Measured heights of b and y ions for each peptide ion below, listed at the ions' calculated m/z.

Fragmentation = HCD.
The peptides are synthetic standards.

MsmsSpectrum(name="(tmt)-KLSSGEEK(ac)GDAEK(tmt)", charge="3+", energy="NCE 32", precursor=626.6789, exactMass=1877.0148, peakList=[(376.276,60,"y1"),(459.758,12,"y6++"),(471.349,17,"b2"),(505.318,51,"y2"),(524.280,4,"y7++"),(558.381,13,"b3"),(565.816,9,"b8++"),(576.355,53,"y3"),(594.327,7,"b9++"),(645.413,13,"b4"),(651.841,4,"b10++"),(691.382,30,"y4"),(702.435,13,"b5"),(748.404,100,"y5"),(831.477,27,"b6"),(918.509,11,"y6"),(960.520,27,"b7"),(1047.552,6,"y7")])

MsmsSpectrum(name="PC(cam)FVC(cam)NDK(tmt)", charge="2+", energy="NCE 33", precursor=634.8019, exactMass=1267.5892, peakList=[(258.091,64,"b2"),(376.276,100,"y1"),(383.192,5,"y4++"),(405.159,46,"b3"),(432.726,2,"y5++"),(491.303,14,"y2"),(504.228,12,"b4"),(586.276,5,"y7++"),(605.346,23,"y3"),(664.258,3,"b5"),(765.376,74,"y4"),(864.445,33,"y5"),(1011.513,34,"y6"),(1171.544,6,"y7")])

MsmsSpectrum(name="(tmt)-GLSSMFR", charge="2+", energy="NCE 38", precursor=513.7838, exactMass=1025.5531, peakList=[(175.119,100,"y1"),(287.192,15,"b1"),(322.187,7,"y2"),(400.276,15,"b2"),(453.228,4,"y3"),(487.308,22,"b3"),(540.260,4,"y4"),(574.340,89,"b4"),(627.292,11,"y5"),(705.380,56,"b5"),(740.376,7,"y6"),(852.449,19,"b6")])

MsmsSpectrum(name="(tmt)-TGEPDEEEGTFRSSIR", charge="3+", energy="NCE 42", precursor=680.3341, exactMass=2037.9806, peakList=[(175.119,70,"y1"),(288.203,6,"y2"),(309.688,1,"y5++"),(331.218,15,"b1"),(375.235,9,"y3"),(383.222,4,"y6++"),(388.239,20,"b2"),(433.746,2,"y7++"),(462.267,54,"y4"),(517.282,100,"b3"),(526.778,15,"y9++"),(591.299,13,"y10++"),(614.335,3,"b4"),(655.820,32,"y11++"),(713.334,2,"y12++"),(729.362,64,"b5"),(761.860,21,"y13++"),(789.368,2,"b12++"),(832.884,1,"b13++"),(854.892,5,"y15++"),(858.404,23,"b6"),(876.400,3,"b14++"),(923.506,3,"y8"),(932.942,4,"b15++"),(987.447,11,"b7"),(1052.548,2,"y9"),(1116.489,3,"b8"),(1173.511,2,"b9")])

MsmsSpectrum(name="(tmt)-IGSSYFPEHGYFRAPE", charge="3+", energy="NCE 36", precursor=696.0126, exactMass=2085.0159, peakList=[(148.060,1,"y1"),(245.113,29,"y2"),(316.150,5,"y3"),(343.254,15,"b1"),(400.276,5,"b2"),(472.251,6,"y4"),(487.308,15,"b3"),(488.735,56,"y8++"),(553.257,4,"y9++"),(574.340,80,"b4"),(601.783,19,"y10++"),(619.320,15,"y5"),(624.317,5,"b9++"),(652.827,6,"b10++"),(675.317,2,"y11++"),(734.359,1,"b11++"),(737.403,100,"b5"),(782.383,17,"y6"),(839.405,75,"y7"),(872.392,1,"y15++"),(884.472,47,"b6"),(976.464,26,"y8"),(1105.506,9,"y9"),(1110.567,13,"b8"),(1202.559,20,"y10")])

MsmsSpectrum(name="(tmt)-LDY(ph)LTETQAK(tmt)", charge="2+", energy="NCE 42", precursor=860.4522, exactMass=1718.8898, peakList=[(343.254,32,"b1"),(376.276,49,"y1"),(403.234,1,"y5++"),(447.313,35,"y2"),(458.281,100,"b2"),(575.371,15,"y3"),(676.419,22,"y4"),(701.311,26,"b3"),(805.462,9,"y5"),(814.395,14,"b4"),(906.509,12,"y6"),(915.443,6,"b5"),(1019.593,4,"y7"),(1044.485,8,"b6"),(1145.533,3,"b7"),(1262.623,2,"y8"),(1273.591,2,"b8"),(1344.629,2,"b9"),(1377.650,1,"y9")])

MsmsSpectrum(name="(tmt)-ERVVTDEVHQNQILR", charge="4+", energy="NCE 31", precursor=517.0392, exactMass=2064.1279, peakList=[(175.119,18,"y1"),(288.203,12,"y2"),(386.227,6,"y6++"),(401.287,12,"y3"),(432.237,18,"b9+++"),(454.757,24,"y7++"),(465.266,41,"b6++"),(474.923,29,"b10+++"),(504.291,29,"y8++"),(512.937,18,"b11+++"),(529.346,12,"y4"),(529.788,100,"b7++"),(555.623,24,"b12+++"),(579.322,82,"b8++"),(593.318,6,"b13+++"),(643.389,47,"y5"),(647.851,41,"b9++"),(676.849,6,"y11++"),(771.447,47,"y6"),(1058.568,6,"b7"),(1157.636,12,"b8")])

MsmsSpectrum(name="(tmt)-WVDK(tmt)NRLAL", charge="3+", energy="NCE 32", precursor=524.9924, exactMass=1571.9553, peakList=[(132.102,9,"y1"),(203.139,9,"y2"),(416.250,10,"b1"),(472.324,100,"y4"),(494.305,20,"b4++"),(515.318,9,"b2"),(529.830,7,"y7++"),(551.326,11,"b5++"),(579.364,17,"y8++"),(586.367,2,"y5"),(630.345,40,"b3")])

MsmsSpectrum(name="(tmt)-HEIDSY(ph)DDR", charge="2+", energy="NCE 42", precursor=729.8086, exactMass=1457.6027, peakList=[(175.119,100,"y1"),(290.146,97,"y2"),(362.695,7,"b4++"),(367.229,26,"b1"),(496.272,40,"b2"),(609.356,7,"b3"),(724.383,30,"b4"),(735.234,39,"y5"),(811.415,6,"b5"),(850.261,8,"y6"),(963.346,11,"y7"),(1092.388,5,"y8"),(1169.471,8,"b7"),(1284.498,8,"b8")])

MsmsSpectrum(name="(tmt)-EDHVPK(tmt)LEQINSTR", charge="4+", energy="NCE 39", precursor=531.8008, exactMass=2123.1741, peakList=[(175.119,25,"y1"),(276.167,2,"y2"),(306.153,66,"b3++"),(355.687,7,"b4++"),(359.213,6,"b1"),(363.199,6,"y3"),(388.897,3,"b6+++"),(426.592,1,"b7+++"),(469.606,3,"b8+++"),(472.279,2,"y10+++"),(474.240,65,"b2"),(477.242,17,"y4"),(512.292,3,"b9+++"),(582.843,2,"b6++"),(590.326,10,"y5"),(611.299,74,"b3"),(659.388,7,"y9++"),(703.906,4,"b8++"),(707.914,100,"y10++"),(757.449,2,"y11++"),(767.935,1,"b9++"),(847.427,4,"y7"),(960.511,3,"y8")])

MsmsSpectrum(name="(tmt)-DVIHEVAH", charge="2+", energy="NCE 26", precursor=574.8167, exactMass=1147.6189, peakList=[(156.077,81,"y1"),(227.114,45,"y2"),(228.116,3,"y4++"),(326.182,13,"y3"),(345.197,3,"b1"),(347.708,9,"b4++"),(412.229,48,"b5++"),(444.266,6,"b2"),(455.225,7,"y4"),(461.763,41,"b6++"),(497.282,63,"b7++"),(557.350,20,"b3"),(592.284,4,"y5"),(694.409,15,"b4"),(705.368,2,"y6"),(804.436,2,"y7"),(823.451,48,"b5"),(922.520,65,"b6"),(993.557,100,"b7")])

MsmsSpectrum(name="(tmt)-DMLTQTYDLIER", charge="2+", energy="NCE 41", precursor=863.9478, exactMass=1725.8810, peakList=[(175.119,83,"y1"),(304.162,11,"y2"),(345.197,100,"b1"),(417.246,8,"y3"),(476.238,63,"b2"),(530.330,94,"y4"),(589.322,51,"b3"),(645.357,8,"y5"),(690.369,31,"b4"),(808.420,7,"y6"),(818.428,26,"b5"),(909.468,7,"y7"),(919.476,13,"b6"),(1037.526,6,"y8"),(1082.539,2,"b7"),(1138.574,11,"y9"),(1197.566,28,"b8"),(1251.658,6,"y10"),(1310.650,3,"b9"),(1382.698,14,"y11")])

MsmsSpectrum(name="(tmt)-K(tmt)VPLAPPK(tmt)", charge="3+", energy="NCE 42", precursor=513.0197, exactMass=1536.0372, peakList=[(237.168,11,"y2++"),(285.694,26,"y3++"),(294.218,58,"b1++"),(343.752,80,"b2++"),(376.276,82,"y1"),(392.278,20,"b3++"),(448.820,71,"b4++"),(473.328,100,"y2"),(484.339,33,"b5++"),(532.865,1,"b6++"),(570.381,83,"y3"),(587.428,32,"b1"),(641.418,20,"y4"),(686.497,18,"b2"),(754.502,2,"y5"),(783.549,3,"b3"),(851.555,11,"y6"),(896.633,9,"b4"),(967.670,7,"b5")])

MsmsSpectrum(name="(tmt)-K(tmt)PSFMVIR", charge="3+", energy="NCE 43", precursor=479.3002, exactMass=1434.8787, peakList=[(175.119,100,"y1"),(288.203,11,"y2"),(294.218,22,"b1++"),(342.744,2,"b2++"),(386.260,33,"b3++"),(387.271,9,"y3"),(459.794,92,"b4++"),(518.312,11,"y4"),(525.315,63,"b5++"),(574.849,10,"b6++"),(587.428,13,"b1"),(665.380,9,"y5"),(752.412,14,"y6"),(849.465,57,"y7"),(918.581,4,"b4"),(1049.622,6,"b5")])